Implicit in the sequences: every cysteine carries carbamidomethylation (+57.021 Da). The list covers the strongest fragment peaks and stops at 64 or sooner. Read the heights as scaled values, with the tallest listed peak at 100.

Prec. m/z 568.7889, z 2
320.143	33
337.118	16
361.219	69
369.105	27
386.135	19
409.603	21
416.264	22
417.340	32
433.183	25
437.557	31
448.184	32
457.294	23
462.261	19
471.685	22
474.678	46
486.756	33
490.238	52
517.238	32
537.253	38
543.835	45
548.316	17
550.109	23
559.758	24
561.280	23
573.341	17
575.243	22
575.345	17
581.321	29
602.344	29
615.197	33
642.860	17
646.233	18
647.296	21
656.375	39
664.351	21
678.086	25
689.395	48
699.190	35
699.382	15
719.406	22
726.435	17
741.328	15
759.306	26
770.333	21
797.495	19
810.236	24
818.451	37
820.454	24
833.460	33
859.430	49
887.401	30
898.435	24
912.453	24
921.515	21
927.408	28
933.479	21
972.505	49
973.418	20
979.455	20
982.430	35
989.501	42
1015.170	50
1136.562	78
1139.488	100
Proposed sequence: FGNENTISVR (90%)
Chemical formula: C48H77N15O17
Precursor error: +0.9 ppm
Bonds covered: 4 of 9
Source protein: Candidate beta-glycosidase Glycoside hydrolase family 2 (Fjoh_3111, A5FF86)
Order taken from the database: G2-E4, T6-I7, S8-R10
Fragment assignments:
- y3, 361.219
- y5, 575.345
- y6, 689.395
- y9, 989.501
- b4, 448.184

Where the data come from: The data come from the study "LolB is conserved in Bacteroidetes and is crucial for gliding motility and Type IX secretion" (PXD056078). The material is from Flavobacterium johnsoniae. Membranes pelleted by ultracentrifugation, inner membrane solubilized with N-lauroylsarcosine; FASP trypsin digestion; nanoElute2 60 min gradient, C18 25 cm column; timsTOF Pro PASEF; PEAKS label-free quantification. Proteins were subjected to digestion with trypsin. For these measurements the instrument was timsTOF Pro.